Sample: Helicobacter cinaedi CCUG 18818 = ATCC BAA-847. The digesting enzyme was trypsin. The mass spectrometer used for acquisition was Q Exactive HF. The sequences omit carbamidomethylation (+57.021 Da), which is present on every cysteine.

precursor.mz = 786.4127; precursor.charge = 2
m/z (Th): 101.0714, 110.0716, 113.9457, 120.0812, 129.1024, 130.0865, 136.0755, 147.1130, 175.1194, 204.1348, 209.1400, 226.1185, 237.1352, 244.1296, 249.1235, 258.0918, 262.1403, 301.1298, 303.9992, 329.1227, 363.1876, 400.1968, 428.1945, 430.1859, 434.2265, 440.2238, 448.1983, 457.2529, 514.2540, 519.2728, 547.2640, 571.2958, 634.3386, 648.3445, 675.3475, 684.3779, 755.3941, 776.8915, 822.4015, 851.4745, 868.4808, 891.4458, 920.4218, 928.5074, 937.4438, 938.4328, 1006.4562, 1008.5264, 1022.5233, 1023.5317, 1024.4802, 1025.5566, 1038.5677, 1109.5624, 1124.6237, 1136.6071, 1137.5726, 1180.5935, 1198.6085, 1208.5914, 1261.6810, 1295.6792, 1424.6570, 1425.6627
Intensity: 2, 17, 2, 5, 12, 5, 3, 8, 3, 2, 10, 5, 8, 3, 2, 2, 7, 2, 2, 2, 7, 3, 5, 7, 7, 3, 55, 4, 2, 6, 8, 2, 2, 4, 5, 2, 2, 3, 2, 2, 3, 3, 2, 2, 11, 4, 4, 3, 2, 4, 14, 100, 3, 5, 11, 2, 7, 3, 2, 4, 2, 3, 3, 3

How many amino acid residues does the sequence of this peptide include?
Its length is 13 residues.

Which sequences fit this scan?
{"FYHVPMILNPQGR": "99%"}

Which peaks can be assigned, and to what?
immonium Q = 101.0714; immonium H = 110.0716; immonium F = 120.0812; immonium Y = 136.0755; y1 = 175.1194; internal-HV-28 = 209.1400; internal-PQ = 226.1185; internal-HV = 237.1352; internal-YH = 301.1298; internal-YHV = 400.1968; b3-18 = 430.1859; y4-17 = 440.2238; b3 = 448.1983; y4 = 457.2529; a4 = 519.2728; b4 = 547.2640; y5 = 571.2958; y6 = 684.3779; y8 = 928.5074; y9-17 = 1008.5264; y9 = 1025.5566; y10 = 1124.6237; y11 = 1261.6810
Probably co-isolated: RFELEFDSIATDK (2+, m/z 785.89): y1 = 147.1130; y2 = 262.1403; y3 = 363.1876; y4 = 434.2265; y6 = 634.3386; b5 = 675.3475; b7 = 937.4438; b8 = 1024.4802; b10 = 1208.5914